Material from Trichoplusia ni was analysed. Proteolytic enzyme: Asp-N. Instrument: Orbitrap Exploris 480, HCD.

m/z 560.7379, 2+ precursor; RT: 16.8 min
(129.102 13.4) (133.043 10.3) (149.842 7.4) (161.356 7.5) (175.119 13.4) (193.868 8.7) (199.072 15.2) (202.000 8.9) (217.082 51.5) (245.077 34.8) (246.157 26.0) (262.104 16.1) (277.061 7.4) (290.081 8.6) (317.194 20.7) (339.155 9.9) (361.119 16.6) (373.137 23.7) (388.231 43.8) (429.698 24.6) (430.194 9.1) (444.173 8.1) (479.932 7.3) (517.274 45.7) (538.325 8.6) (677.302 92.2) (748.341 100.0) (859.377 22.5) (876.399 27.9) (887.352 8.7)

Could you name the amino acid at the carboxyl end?
Arginine, i.e. R.

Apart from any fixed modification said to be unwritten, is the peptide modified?
Yes. Modification list: carbamidomethylation on C5.

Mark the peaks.
y1 = 175.119 | y2 = 246.157 | y3 = 317.194 | y4 = 388.231 | y5 = 517.274 | y6 = 677.302 | y6++ = 339.155 | y7 = 748.341 | y8 = 876.399 | b2 = 245.077 | b3 = 373.137 | b4 = 444.173 | y8-NH3 = 859.377 | y8-H2O++ = 429.698 | y8-NH3++ = 430.194 | a2 = 217.082 | C[+57.0215]E internal = 290.081 | AC[+57.0215]E internal = 361.119 | Imm-C(cam) = 133.043

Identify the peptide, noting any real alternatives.
DEQAC[+57.0215]EAAAR [99%]